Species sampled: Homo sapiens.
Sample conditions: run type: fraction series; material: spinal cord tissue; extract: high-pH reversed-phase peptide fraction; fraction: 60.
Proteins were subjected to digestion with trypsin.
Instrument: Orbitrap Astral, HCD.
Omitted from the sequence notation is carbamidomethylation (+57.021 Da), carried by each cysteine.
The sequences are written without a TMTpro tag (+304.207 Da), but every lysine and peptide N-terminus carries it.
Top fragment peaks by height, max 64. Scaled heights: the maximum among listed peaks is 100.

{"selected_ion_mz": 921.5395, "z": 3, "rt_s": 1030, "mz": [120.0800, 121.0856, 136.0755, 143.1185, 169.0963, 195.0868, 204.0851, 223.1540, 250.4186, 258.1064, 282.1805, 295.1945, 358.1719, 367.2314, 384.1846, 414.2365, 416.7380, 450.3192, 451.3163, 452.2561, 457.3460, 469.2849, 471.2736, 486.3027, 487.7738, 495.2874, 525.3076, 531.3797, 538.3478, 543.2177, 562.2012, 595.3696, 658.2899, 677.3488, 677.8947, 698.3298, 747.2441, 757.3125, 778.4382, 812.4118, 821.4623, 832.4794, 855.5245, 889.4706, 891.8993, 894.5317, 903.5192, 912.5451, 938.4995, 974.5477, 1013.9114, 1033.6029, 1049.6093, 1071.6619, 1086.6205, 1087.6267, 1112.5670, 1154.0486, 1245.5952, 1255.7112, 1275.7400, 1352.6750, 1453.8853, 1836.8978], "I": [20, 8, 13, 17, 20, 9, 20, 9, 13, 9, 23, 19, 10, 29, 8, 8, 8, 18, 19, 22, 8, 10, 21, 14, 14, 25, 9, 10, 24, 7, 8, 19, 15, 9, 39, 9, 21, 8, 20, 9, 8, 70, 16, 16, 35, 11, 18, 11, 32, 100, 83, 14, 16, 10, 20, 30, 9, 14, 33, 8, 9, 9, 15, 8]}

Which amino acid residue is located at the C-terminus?
Lysine (K)

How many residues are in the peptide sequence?
Number of residues: 21.

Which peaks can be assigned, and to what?
120.0800 imm(F); 258.1064 GEA internal; 282.1805 ALP internal; 367.2314 PAVV internal; 451.3163 y1; 525.3076 y7++; 531.3797 b2; 538.3478 y2; 595.3696 y3; 832.4794 b5; 855.5245 y5; 894.5317 y6-H2O; 903.5192 b6; 912.5451 y6; 974.5477 b7; 1049.6093 y7; 1087.6267 b8; 1255.7112 b10; 1453.8853 b12

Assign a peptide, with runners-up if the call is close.
LLDGEAALPAVVFLHGLFGSK, 99%